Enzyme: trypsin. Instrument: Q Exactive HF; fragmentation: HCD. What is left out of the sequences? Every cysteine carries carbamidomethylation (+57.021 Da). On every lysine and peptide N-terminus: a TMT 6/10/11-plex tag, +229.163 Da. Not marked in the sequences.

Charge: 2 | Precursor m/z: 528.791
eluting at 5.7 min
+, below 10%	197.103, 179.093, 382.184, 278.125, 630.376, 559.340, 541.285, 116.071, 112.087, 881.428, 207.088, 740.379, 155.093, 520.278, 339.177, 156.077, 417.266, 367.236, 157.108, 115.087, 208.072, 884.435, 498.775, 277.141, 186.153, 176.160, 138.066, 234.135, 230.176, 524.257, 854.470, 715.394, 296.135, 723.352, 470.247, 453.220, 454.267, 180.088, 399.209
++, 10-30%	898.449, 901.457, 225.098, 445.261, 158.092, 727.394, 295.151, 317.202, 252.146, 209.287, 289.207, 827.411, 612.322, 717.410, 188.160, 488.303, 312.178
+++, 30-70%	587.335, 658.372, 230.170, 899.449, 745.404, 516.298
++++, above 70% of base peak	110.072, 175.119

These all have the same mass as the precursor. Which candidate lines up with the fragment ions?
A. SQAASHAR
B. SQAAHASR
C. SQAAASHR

Candidate C, SQAAASHR.

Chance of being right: 99%
Assignments:
- imm(H), 110.07
- imm(R-NH3), 112.09
- y1-H2O, 157.11
- y1-NH3, 158.09
- y1, 175.12
- int. SH-CO, 197.10
- int. SH-H2O, 207.09
- int. SH, 225.10
- intact tag, 230.17
- int. ASH-H2O, 278.13
- a1, 289.21
- y2-NH3, 295.15
- int. ASH, 296.14
- y2, 312.18
- b1, 317.20
- y3-NH3, 382.18
- y3, 399.21
- a2, 417.27
- b2, 445.26
- y4-NH3, 453.22
- y4, 470.25
- a3, 488.30
- b3, 516.30
- precursor-NH3++, 520.28
- y5-NH3, 524.26
- y5, 541.29
- a4, 559.34
- b4, 587.34
- y6, 612.32
- a5, 630.38
- b5, 658.37
- a6, 717.41
- y7-NH3, 723.35
- b6-H2O, 727.39
- y7, 740.38
- b6, 745.40